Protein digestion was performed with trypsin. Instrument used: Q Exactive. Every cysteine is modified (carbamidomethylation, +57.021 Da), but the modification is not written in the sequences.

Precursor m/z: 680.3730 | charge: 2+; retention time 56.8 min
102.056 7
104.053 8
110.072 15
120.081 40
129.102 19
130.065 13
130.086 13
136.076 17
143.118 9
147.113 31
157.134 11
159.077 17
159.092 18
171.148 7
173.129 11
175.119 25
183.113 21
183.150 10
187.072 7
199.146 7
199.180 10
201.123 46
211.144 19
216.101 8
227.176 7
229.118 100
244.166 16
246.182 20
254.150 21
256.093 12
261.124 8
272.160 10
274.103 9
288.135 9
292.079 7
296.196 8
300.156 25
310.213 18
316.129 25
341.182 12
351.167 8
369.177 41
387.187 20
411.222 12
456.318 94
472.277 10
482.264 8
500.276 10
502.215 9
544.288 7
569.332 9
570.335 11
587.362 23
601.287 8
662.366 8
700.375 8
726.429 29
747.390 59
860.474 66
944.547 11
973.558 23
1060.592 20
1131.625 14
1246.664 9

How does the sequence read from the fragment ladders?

Neutral mass 1358.731 Da (precursor m/z 680.3730, 2+).

Starting from water plus a proton (19.018), the y series reads from the C-terminus:
y1 147.113: +128.095 = K
y2 246.182: +99.069 = V
y4 456.318: +210.136 = a gap, perhaps L/I + P
y5 587.362: +131.044 = M
y6 747.390: +160.028 = C(+57.02)
y7 860.474: +113.084 = L/I
y8 973.558: +113.084 = L/I
y9 1060.592: +87.034 = S
y10 1131.625: +71.033 = A
y11 1246.664: +115.039 = D
Difference between MH+ and the last y ion: 113.07 = L/I

Here is the b series, read from the N-terminus and starting from a proton (1.007):
b2 229.118: +228.111 = a gap, perhaps D + L/I, or E + V, or M + P
b3 300.156: +71.038 = A
b4 387.187: +87.031 = S
b5 500.276: +113.089 = L/I

Together the steps give LDASLLCM(210.136 Da)VK, with each open stretch written as its mass. I and L are not distinguished.

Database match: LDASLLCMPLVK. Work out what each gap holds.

- PL: calculated 210.137, observed 210.136
Total: 1358.730 Da calculated, 1358.731 Da from the precursor.

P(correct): 0.99
Fragment ions:
147.113	y1
246.182	y2
456.318	y4
587.362	y5
747.390	y6
860.474	y7
973.558	y8
1060.592	y9
1131.625	y10
1246.664	y11
229.118	b2
300.156	b3
387.187	b4
500.276	b5
129.102	y1-H2O
130.086	y1-NH3
570.335	y5-NH3
369.177	b4-H2O
482.264	b5-H2O
201.123	a2
272.160	a3
472.277	a5
159.077	AS internal
183.150	PL-CO internal
187.072	DA internal
199.180	LL-CO internal
211.144	PL internal
227.176	LL internal
256.093	DAS-H2O internal
274.103	DAS internal
292.079	CM internal
310.213	PLV internal
502.215	LCMP internal
104.053	immonium M